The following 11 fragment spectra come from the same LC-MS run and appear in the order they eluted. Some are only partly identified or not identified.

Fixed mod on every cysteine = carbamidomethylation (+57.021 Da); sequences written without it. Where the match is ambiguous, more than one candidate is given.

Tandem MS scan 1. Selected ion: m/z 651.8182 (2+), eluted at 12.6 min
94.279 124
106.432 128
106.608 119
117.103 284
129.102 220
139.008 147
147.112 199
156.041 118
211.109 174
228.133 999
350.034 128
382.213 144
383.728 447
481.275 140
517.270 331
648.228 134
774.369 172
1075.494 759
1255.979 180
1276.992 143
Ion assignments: none made
ID: unassigned
Observed mass: 1301.622 Da

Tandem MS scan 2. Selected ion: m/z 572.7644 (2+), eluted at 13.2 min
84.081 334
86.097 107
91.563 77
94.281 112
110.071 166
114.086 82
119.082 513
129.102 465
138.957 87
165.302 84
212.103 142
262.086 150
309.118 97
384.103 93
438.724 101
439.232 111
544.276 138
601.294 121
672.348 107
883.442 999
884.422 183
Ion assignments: 544.28 is y6+ | 601.29 is y7+ +G | 672.35 is y8+ +A | 883.44 is y10+ +PN | 262.09 is b2+ +TC
ID: TCPNAGPAGGSR, probability 85% or none of these, probability 15%
Observed mass: 1143.514 Da

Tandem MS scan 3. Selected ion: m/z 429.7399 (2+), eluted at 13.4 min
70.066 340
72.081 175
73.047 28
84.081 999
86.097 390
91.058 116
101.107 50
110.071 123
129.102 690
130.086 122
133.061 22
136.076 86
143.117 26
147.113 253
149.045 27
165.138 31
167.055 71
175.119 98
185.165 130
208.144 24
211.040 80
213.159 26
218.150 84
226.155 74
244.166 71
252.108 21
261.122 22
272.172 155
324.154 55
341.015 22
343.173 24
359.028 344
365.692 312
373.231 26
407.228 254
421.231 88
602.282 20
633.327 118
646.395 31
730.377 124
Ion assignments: 147.11 is y1+ +K | 407.23 is y3+ +PY | 633.33 is y5+ +PE | 730.38 is y6+ +P | 365.69 is y6++ | 226.16 is b2+ +KP | 129.10 is y1-H2O+ | 130.09 is y1-NH3+ | 208.14 is b2-H2O+ | 101.11 is a1+ | 421.23 is prec-NH3++ | 324.15 is internal PPE | 70.07 is imm(P) | 84.08 is imm(K-NH3) | 136.08 is imm(Y)
ID: KPPEPYK, probability 45% or none of these, probability 55%
Observed mass: 857.465 Da

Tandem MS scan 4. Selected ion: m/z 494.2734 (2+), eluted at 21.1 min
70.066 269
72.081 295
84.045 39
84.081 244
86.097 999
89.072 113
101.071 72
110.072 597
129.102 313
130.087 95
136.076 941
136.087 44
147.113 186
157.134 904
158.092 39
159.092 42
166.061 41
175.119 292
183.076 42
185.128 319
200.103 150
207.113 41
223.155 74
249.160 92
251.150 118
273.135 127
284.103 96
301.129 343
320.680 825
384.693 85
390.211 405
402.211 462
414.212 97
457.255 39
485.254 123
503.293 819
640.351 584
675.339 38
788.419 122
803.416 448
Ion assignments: 175.12 is y1+ +R | 390.21 is y3+ +SQ | 503.29 is y4+ +L | 640.35 is y5+ +H | 320.68 is y5++ | 803.42 is y6+ +Y | 402.21 is y6++ | 185.13 is b2+ +AI | 485.25 is b4+ +YH | 158.09 is y1-NH3+ | 157.13 is a2+ | 457.26 is a4+ | 223.16 is internal HL-CO | 251.15 is internal HL | 273.14 is internal YH-CO | 301.13 is internal YH | 414.21 is internal IYH | 84.05 is imm(Q-NH3) | 86.10 is imm(L/I) | 101.07 is imm(Q) | 110.07 is imm(H) | 136.08 is imm(Y)
ID: AIYHLSQR, probability 85% or none of these, probability 15%
Observed mass: 986.532 Da

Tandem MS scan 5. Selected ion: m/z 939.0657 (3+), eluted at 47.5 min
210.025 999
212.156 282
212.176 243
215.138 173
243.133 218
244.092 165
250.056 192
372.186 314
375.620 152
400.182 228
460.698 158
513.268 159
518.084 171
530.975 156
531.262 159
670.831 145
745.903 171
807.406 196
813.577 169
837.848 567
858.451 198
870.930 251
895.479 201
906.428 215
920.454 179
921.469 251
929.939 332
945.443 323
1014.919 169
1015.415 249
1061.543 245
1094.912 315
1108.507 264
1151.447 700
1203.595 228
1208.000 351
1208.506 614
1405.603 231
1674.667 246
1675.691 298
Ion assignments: none made
ID: unidentified
Observed mass: 2814.175 Da

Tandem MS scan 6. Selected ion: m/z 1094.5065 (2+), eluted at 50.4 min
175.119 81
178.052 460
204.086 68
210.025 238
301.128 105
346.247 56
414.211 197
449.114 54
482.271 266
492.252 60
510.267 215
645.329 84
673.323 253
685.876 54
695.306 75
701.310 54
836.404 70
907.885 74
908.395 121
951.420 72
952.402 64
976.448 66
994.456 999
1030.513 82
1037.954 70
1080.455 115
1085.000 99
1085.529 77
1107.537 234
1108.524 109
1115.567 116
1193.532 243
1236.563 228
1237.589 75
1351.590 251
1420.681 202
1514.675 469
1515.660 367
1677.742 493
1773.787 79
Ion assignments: none made
ID: no reliable match
Observed mass: 2186.998 Da

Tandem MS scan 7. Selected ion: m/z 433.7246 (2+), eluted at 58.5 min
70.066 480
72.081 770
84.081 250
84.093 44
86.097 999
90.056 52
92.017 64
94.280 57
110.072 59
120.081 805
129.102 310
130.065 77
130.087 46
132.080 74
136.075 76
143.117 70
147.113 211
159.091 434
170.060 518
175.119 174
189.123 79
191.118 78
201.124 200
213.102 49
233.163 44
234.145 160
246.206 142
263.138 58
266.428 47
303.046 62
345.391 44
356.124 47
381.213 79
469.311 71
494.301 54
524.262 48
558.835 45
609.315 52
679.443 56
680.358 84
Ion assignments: 147.11 is y1+ +K | 234.15 is y2+ +S | 381.21 is y3+ +F | 494.30 is y4+ +I | 609.32 is y5+ +D | 680.36 is y6+ +A | 129.10 is y1-H2O+ | 130.09 is y1-NH3+ | 84.08 is imm(K-NH3) | 86.10 is imm(L/I) | 120.08 is imm(F) | 159.09 is imm(W)
ID: WADIFSK, probability 95%
Observed mass: 865.435 Da

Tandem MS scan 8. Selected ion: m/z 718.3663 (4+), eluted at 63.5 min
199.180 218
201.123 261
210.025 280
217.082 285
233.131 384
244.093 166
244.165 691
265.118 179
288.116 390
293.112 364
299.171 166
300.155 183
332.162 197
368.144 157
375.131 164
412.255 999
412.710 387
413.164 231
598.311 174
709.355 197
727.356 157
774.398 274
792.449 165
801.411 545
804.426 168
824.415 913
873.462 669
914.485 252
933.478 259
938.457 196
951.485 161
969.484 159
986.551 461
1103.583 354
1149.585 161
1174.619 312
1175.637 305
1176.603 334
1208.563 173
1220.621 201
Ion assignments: 244.17 is y2+ +PK | 412.26 is y4+ +PA | 727.36 is y7+ +EAD | 824.42 is y8+ +P | 412.71 is y8++ | 938.46 is y9+ +N | 300.16 is b3+ +AID | 709.36 is y7-H2O+ | 244.09 is internal DAG | 413.16 is internal PEAD
ID: AIDAGVDAIHKVDVPASWSNPEADPAPK, probability 90%
Observed mass: 2869.436 Da

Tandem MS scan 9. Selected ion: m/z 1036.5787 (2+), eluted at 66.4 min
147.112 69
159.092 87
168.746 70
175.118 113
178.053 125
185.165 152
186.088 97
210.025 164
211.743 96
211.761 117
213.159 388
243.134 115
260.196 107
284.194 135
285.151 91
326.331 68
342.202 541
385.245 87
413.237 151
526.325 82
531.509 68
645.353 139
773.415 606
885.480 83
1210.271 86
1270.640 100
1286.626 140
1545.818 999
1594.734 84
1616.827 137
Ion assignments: none made
ID: not identified
Observed mass: 2071.143 Da

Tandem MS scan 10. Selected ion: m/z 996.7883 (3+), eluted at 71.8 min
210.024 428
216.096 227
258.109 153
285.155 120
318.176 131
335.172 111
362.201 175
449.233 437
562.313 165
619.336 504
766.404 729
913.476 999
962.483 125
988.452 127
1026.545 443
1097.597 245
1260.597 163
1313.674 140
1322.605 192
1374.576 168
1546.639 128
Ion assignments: 362.20 is y4+ | 449.23 is y5+ +S | 562.31 is y6+ +L | 619.34 is y7+ +G | 766.40 is y8+ +F | 913.48 is y9+ +F | 1026.55 is y10+ +I | 1097.60 is y11+ +A | 962.48 is y19-H2O++ | 216.10 is internal NT | 285.16 is internal LNG | 318.18 is internal FGL
ID: GMASMHCSANTDLNGENTAIFFGLSGTGK, probability 90%
Observed mass: 2987.343 Da

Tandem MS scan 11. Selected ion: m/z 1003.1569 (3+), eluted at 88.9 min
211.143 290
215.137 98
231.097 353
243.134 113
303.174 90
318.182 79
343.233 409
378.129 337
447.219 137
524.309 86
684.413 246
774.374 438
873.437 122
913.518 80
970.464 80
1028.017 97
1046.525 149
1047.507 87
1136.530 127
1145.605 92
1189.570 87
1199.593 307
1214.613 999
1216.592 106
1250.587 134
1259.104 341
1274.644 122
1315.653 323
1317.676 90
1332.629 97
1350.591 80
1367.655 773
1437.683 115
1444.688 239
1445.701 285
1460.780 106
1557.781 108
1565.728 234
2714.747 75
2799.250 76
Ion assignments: none made
ID: no reliable match
Observed mass: 3006.449 Da

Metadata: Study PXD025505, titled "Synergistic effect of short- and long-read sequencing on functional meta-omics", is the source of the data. Sample details: organism: human gut metagenome; material: feces; clinical group: healthy; extract: protein fraction from sequential DNA/RNA/protein extraction, in-gel tryptic digest. The enzyme used for digestion was trypsin. For these measurements the instrument was Q Exactive HF.